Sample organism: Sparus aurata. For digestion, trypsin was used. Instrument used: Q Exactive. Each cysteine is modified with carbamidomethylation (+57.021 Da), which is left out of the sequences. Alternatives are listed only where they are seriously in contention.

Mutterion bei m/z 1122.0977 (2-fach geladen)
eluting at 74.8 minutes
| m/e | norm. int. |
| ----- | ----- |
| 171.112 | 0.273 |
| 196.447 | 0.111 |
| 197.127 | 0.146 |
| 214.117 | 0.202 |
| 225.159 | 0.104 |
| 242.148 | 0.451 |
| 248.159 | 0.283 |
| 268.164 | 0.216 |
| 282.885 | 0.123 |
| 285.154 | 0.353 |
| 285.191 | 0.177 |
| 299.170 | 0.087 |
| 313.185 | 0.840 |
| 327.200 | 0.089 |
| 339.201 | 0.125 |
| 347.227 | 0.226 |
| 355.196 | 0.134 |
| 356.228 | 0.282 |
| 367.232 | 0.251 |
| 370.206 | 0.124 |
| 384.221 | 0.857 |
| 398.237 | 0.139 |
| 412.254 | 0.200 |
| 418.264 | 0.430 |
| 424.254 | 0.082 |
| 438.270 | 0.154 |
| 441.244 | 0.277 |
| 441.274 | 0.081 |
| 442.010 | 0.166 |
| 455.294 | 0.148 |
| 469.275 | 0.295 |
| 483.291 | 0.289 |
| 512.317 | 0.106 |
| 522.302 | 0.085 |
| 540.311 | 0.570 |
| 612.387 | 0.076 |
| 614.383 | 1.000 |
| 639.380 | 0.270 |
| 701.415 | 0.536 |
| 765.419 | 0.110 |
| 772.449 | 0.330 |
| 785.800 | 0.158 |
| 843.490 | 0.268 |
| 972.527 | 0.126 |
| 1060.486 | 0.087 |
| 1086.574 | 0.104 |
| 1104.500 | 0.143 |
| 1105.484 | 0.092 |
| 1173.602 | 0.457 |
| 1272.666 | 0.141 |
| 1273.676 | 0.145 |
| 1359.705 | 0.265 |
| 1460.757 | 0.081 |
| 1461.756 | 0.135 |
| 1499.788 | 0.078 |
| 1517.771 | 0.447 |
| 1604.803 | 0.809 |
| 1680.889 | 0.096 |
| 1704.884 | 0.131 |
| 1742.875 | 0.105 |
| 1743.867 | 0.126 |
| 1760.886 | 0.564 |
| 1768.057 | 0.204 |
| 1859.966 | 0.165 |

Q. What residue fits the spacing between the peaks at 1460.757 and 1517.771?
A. The distance between the peaks is 57.014, which fits the residue mass of glycine (G), 57.021.

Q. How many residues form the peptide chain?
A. Residue count: 25.

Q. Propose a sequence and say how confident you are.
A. AVAAAVGVSGTSVSNEAASPVAVTK
P(correct): 99%

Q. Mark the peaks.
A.
mz,ion
171.11,b2+
197.13,internal PV
214.12,internal AAA
242.15,b3+
248.16,y2+
268.16,internal PVA
285.19,a4+
299.17,internal AAVG
313.19,b4+
327.20,internal AVGV
347.23,y3+
355.20,internal ASPV
356.23,a5+
367.23,internal PVAV
384.22,b5+
418.26,y4+
455.29,a6+
483.29,b6+
512.32,a7+
522.30,b7-H2O+
540.31,b7+
614.38,y6+
639.38,b8+
701.42,y7+
765.42,b10-H2O+
772.45,y8+
843.49,y9+
972.53,y10+
1086.57,y11+
1173.60,y12+
1272.67,y13+
1273.68,y13+ 13C
1359.71,y14+
1460.76,y15+
1461.76,y15+ 13C
1517.77,y16+
1604.80,y17+
1742.88,y19-H2O+
1743.87,y19-NH3+
1760.89,y19+
1859.97,y20+

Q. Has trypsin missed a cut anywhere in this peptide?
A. No missed cleavages.

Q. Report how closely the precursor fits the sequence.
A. The mass error is +0.2 ppm, as the calculated m/z is 1122.0975.